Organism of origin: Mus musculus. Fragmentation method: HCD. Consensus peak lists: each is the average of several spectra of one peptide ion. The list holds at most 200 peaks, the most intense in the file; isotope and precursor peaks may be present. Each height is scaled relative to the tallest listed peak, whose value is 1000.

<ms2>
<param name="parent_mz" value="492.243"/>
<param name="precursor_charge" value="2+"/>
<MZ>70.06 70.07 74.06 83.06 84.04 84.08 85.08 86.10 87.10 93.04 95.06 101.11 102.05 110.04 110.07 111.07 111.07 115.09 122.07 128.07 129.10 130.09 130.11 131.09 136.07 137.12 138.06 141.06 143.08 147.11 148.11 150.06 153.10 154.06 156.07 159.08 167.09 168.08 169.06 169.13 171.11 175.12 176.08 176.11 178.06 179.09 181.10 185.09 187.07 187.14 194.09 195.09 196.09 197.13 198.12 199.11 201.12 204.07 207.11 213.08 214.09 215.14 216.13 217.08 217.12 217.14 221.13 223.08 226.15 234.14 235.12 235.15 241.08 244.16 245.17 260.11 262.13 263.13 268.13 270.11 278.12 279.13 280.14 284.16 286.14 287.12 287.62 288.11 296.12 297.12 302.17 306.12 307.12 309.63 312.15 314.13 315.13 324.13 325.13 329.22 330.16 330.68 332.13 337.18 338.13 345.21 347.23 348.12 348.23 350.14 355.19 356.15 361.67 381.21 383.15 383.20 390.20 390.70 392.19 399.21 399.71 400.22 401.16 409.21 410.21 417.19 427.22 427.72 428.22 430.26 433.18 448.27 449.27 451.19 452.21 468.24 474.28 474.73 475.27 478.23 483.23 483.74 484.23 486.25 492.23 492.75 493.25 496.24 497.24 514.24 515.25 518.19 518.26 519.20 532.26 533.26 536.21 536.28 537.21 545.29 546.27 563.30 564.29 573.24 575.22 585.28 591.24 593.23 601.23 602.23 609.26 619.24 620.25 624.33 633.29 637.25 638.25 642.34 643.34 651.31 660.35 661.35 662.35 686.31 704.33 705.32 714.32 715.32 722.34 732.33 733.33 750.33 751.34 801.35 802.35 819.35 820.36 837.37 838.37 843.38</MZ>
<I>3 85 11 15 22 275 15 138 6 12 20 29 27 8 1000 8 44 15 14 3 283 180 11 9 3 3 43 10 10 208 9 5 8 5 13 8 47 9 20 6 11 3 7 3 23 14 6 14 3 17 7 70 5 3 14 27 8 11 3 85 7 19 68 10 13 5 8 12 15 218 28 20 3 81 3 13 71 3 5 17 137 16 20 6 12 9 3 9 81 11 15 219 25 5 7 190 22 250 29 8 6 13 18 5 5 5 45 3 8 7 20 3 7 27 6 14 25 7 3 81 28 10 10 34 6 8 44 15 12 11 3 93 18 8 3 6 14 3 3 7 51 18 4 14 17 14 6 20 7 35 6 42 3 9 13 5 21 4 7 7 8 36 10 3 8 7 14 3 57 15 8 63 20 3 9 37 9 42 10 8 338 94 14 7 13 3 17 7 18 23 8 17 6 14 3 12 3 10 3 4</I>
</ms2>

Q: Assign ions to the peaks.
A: [(110.07, "imm. H"), (660.35, "y6"), (129.10, "y1-H2O"), (84.08, "imm. K-NH3"), (324.13, "b3"), (306.12, "b3-H2O"), (234.14, "y2"), (147.11, "y1"), (314.13, "int PDT"), (130.09, "y1-NH3"), (86.10, "imm. L/I"), (661.35, "y6 13C"), (448.27, "y4"), (213.08, "int PD"), (70.07, "imm. P"), (296.12, "int PDT-H2O"), (195.09, "int GH"), (216.13, "y2-H2O"), (619.24, "b6-H2O"), (483.23, "precursor-H2O++"), (167.09, "int GH-CO"), (347.23, "y3"), (111.07, "imm. H 13C"), (427.22, "int PDTL"), (642.34, "y6-H2O"), (518.19, "b5-H2O"), (637.25, "b6"), (563.30, "y5"), (514.24, "int PDTLS"), (325.13, "b3 13C"), (101.11, "imm. K"), (235.12, "int HP"), (102.05, "a1"), (390.20, "y7-H2O++"), (307.12, "b3-H2O 13C"), (732.33, "b7-H2O"), (315.13, "int PDT 13C"), (84.04, "imm. E-H2O"), (536.21, "b5"), (235.15, "y2 13C"), (169.06, "b2-H2O"), (620.25, "b6-H2O 13C"), (215.14, "int TL"), (449.27, "y4 13C"), (483.74, "precursor-H2O++ 13C"), (722.34, "a7"), (187.14, "int TL-CO"), (492.23, "precursor++"), (750.33, "b7"), (85.08, "imm. K-NH3 13C"), (302.17, "int TLS"), (662.35, "y6 13C2"), (185.09, "int PD-CO"), (330.68, "y6++"), (217.12, "y2-NH3"), (428.22, "int PDTL 13C"), (819.35, "b8-H2O"), (430.26, "y4-H2O"), (297.12, "int PDT-H2O 13C"), (130.11, "y1-H2O 13C"), (74.06, "imm. T"), (837.37, "b8"), (564.29, "y5 13C"), (217.08, "int DT"), (643.34, "y6-H2O 13C"), (638.25, "b6 13C"), (148.11, "y1 13C"), (519.20, "b5-H2O 13C"), (131.09, "y1-NH3 13C"), (348.23, "y3 13C"), (159.08, "a2"), (546.27, "y5-NH3"), (609.26, "a6"), (733.33, "b7-H2O 13C"), (417.19, "int DTLS"), (451.19, "int HPDT"), (329.22, "y3-H2O"), (201.12, "int LS"), (350.14, "int HPD"), (545.29, "y5-H2O"), (537.21, "b5 13C"), (312.15, "int DTL-H2O"), (390.70, "y7-H2O++ 13C"), (214.09, "int PD 13C"), (751.34, "b7 13C"), (87.10, "imm. L/I 13C"), (330.16, "int DTL"), (515.25, "int PDTLS 13C"), (284.16, "int TLS-H2O"), (196.09, "int GH 13C"), (217.14, "y2-H2O 13C"), (820.36, "b8-H2O 13C"), (838.37, "b8 13C"), (187.07, "b2"), (197.13, "int TL-H2O"), (452.21, "int HPDT 13C")]

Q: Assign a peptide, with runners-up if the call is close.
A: EGHPDTLSK (99%)